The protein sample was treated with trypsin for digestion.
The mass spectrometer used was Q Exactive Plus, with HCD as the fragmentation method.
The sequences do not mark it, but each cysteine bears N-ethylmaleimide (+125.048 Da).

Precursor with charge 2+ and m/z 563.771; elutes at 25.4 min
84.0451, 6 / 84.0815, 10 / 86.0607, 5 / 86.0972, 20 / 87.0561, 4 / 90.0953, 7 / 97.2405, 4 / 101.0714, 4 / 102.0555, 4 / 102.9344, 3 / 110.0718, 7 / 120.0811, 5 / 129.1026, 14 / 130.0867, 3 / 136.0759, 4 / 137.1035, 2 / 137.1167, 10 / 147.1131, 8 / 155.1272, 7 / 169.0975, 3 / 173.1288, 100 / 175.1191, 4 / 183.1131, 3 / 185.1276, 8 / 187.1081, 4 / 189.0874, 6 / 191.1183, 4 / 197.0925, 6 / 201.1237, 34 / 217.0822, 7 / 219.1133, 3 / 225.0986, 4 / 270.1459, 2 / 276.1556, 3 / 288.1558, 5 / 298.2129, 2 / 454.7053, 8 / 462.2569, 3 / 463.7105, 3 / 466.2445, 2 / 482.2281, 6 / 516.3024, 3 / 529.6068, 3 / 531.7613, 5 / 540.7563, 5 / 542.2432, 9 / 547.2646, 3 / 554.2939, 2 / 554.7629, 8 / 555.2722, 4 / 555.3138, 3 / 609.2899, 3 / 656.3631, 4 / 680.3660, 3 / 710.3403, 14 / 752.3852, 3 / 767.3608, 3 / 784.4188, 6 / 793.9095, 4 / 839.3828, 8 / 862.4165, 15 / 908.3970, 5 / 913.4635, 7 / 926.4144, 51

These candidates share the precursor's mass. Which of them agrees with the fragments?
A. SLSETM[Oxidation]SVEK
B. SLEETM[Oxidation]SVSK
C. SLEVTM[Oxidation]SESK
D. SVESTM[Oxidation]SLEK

Which one? A, SLSETM[Oxidation]SVEK.

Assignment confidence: 99%
Fragment assignments:
| m/z | ion |
|---|---|
| 84.05 | imm. E-H2O |
| 84.08 | imm. K-NH3 |
| 86.10 | imm. L/I |
| 102.06 | imm. E |
| 129.10 | y1-H2O |
| 130.09 | y1-NH3 |
| 147.11 | y1 |
| 169.10 | SV-H2O internal |
| 173.13 | a2 |
| 183.11 | b2-H2O |
| 187.11 | SV internal |
| 189.09 | SE-CO internal |
| 201.12 | b2 |
| 217.08 | SE internal |
| 270.15 | b3-H2O |
| 276.16 | y2 |
| 288.16 | b3 |
| 454.71 | y8-H2O 2+ |
| 462.26 | y4 |
| 463.71 | y8 2+ |
| 554.76 | prec-H2O 2+ |
| 609.29 | y5 |
| 710.34 | y6 |
| 839.38 | y7 |
| 862.42 | y8-CH4SO |
| 908.40 | y8-H2O |
| 926.41 | y8 |